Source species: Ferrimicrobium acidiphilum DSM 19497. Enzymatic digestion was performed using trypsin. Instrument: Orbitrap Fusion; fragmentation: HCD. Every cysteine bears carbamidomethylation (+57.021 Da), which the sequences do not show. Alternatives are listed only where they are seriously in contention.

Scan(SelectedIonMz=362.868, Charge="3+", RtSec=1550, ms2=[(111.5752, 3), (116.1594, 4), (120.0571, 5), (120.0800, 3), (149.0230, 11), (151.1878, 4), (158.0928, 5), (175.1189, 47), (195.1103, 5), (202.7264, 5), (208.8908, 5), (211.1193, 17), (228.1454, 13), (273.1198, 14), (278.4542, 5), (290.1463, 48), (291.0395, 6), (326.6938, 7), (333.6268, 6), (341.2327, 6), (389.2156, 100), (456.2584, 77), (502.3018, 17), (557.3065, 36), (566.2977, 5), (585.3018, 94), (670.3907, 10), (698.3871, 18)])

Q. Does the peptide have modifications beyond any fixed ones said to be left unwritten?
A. No, none.

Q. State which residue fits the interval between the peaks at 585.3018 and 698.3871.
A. Gap 113.0853: leucine or isoleucine (L/I), residue mass 113.0841.

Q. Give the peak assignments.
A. 175.1189 = y1 +R | 290.1463 = y2 +D | 389.2156 = y3 +V | 195.1103 = y3^2+ | 502.3018 = y4 +L | 228.1454 = b2 +AR | 341.2327 = b3 +L | 456.2584 = b4 +D | 585.3018 = b5 +E | 698.3871 = b6 +L | 158.0928 = y1-NH3 | 273.1198 = y2-NH3 | 211.1193 = b2-NH3 | 557.3065 = a5 | 670.3907 = a6

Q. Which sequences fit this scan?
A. ARLDELVDR
Chance of being right: 99%